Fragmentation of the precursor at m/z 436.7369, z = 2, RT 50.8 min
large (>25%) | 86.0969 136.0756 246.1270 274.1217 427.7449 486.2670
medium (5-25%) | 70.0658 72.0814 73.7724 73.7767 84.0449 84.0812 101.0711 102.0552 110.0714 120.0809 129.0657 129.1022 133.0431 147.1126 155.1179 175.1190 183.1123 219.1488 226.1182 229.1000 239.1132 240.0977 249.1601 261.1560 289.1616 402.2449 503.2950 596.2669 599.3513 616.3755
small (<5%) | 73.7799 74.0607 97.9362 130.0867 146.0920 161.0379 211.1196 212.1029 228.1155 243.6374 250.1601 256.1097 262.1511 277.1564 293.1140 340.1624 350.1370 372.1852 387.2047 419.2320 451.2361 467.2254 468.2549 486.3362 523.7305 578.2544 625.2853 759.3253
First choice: C(cam)LIPQNK - 95%
Modified residues: carbamidomethylation on C1; Chemical formula: C37H65N11O11S; Calculated monoisotopic mass: 871.4586 Da; Protein match: Fumarylacetoacetase (NEMVEDRAFT_v1g241460, A7RY01); Position in protein: 106-112; Observed mass: 871.459 Da; Residues whose order the peaks leave open: C1-L2, P4-Q5
Labelled peaks:
Imm-P 70.0658
Imm-Q-NH3 84.0449
Imm-K-NH3 84.0812
Imm-L/I 86.0969
Imm-Q 101.0711
y1-H2O 129.1022
y1-NH3 130.0867
a1 133.0431
y1 147.1126
internal-PQ 226.1182
y4(2+) 243.6374
a2 246.1270
b2-H2O 256.1097
y2 261.1560
b2 274.1217
internal-PQN 340.1624
y3-NH3 372.1852
b3 387.2047
y4-H2O 468.2549
y4 486.2670
y5 599.3513

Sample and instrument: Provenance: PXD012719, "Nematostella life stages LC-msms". Species of origin: Nematostella vectensis. Proteolysis was carried out with trypsin. The fragmentation method was HCD, and the measurements were made on Q Exactive.